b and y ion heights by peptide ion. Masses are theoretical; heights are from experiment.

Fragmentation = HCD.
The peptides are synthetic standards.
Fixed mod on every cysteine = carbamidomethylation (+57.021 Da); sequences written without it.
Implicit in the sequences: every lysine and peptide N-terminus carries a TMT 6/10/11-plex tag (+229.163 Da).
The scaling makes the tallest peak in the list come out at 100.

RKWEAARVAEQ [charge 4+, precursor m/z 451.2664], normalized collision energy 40
{147.076, 100} (y1)
{193.639, 15} (b1++)
{248.515, 7} (b2+++)
{310.541, 7} (b3+++)
{353.555, 41} (b4+++)
{372.268, 19} (b2++)
{377.234, 19} (b5+++)
{386.271, 15} (b1)
{400.913, 41} (b6+++)
{452.947, 85} (b7+++)
{485.970, 30} (b8+++)
{509.649, 22} (b9+++)
{529.829, 44} (b4++)
{552.663, 56} (b10+++)
{565.348, 22} (b5++)
{600.866, 67} (b6++)
{673.363, 15} (y6)
{744.400, 26} (y7)
{873.442, 7} (y8)
{1059.522, 7} (y9)

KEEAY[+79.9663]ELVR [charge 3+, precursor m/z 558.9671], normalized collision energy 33
{175.119, 99} (y1)
{274.187, 18} (y2)
{294.218, 18} (b1++)
{358.739, 39} (b2++)
{387.271, 18} (y3)
{423.260, 40} (b3++)
{458.779, 14} (b4++)
{516.314, 3} (y4)
{580.294, 18} (b5++)
{644.815, 99} (b6++)
{701.357, 100} (b7++)
{750.891, 50} (b8++)
{830.381, 19} (y6)
{959.423, 4} (y7)
{1088.466, 3} (y8)

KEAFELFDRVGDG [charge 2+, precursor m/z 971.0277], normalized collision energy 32
{191.066, 2} (y2)
{248.088, 1} (y3)
{347.156, 2} (y4)
{503.257, 78} (y5)
{587.428, 24} (b1)
{588.855, 12} (b6++)
{618.284, 4} (y6)
{662.389, 4} (b7++)
{716.471, 19} (b2)
{719.903, 19} (b8++)
{765.353, 6} (y7)
{787.508, 9} (b3)
{797.953, 15} (b9++)
{847.488, 3} (b10++)
{875.998, 4} (b11++)
{878.437, 17} (y8)
{933.512, 100} (b12++)
{1007.479, 3} (y9)
{1063.619, 14} (b5)
{1154.548, 3} (y10)
{1176.703, 5} (b6)
{1225.585, 9} (y11)
{1323.771, 2} (b7)
{1354.627, 6} (y12)
{1438.798, 13} (b8)

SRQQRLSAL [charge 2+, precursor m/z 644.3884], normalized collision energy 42
{132.102, 57} (y1)
{203.139, 70} (y2)
{290.171, 13} (y3)
{317.202, 40} (b1)
{365.214, 20} (b4++)
{443.264, 100} (b5++)
{473.303, 67} (b2)
{499.806, 27} (b6++)
{543.323, 53} (b7++)
{559.356, 37} (y5)
{578.841, 100} (b8++)
{601.362, 37} (b3)
{687.415, 47} (y6)
{729.421, 60} (b4)
{815.473, 67} (y7)
{1085.638, 17} (b7)